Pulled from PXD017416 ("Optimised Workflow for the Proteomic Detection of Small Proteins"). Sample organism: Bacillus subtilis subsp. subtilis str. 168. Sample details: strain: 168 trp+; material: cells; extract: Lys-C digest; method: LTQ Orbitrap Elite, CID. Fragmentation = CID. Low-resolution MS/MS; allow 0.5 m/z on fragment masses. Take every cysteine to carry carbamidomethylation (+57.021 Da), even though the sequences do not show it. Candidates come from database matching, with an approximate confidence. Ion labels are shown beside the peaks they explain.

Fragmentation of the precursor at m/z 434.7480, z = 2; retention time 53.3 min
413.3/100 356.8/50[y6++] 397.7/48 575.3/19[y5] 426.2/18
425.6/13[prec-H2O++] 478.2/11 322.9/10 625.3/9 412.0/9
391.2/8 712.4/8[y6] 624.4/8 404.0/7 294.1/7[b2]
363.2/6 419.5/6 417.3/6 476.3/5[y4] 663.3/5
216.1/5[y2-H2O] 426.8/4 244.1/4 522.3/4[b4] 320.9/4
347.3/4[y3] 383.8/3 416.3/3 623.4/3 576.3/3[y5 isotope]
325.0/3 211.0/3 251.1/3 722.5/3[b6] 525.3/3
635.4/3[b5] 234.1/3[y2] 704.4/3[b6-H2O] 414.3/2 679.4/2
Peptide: [+43.0058]-IHVEISK
Match confidence: 0.90
Mods: carbamylation on the N-terminus
Elemental formula: C38H65N11O12
Mass error: +0.0 ppm
Bond coverage: 6 of 6
Taxon: Bacillus subtilis
Residues whose order the peaks leave open: none